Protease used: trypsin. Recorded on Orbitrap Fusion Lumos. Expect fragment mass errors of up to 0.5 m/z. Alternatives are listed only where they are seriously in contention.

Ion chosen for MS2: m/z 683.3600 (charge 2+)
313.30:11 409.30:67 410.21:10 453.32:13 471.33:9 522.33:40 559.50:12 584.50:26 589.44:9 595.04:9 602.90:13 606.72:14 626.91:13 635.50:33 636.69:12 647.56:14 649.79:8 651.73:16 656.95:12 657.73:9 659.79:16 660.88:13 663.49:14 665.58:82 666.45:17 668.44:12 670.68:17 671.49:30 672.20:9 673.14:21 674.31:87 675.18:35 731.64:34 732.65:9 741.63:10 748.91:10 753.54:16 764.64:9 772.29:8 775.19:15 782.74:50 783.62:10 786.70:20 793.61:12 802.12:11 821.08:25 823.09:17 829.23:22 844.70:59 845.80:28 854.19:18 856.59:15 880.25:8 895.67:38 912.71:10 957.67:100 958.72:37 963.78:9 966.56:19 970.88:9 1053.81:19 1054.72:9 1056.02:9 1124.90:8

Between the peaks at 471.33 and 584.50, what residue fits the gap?
Delta = 113.17; match: leucine or isoleucine (L/I) (residue mass 113.08).

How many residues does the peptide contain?
Residue count: 13.

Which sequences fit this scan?
(+42.01)-AGAASALFLLDM(+15.99)K
Reliability: 0.99

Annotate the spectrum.
313.30  b4
409.30  y3
410.21  y3 iso1
453.32  b6-H2O
471.33  b6
522.33  y4
584.50  b7
635.50  y5
636.69  y5 iso1
674.31  precursor-H2O++
731.64  b8
732.65  b8 iso1
782.74  y6
783.62  y6 iso1
844.70  b9
845.80  b9 iso1
895.67  y7
957.67  b10
958.72  b10 iso1
966.56  y8
1053.81  y9
1124.90  y10

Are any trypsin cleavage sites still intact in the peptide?
No.

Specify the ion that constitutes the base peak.
The peak at m/z 957.67 belongs to b10, i.e. the first 10 residues (AGAASALFLL), charge 1+.

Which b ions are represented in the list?
b4, b6, b7, b8, b9 and b10.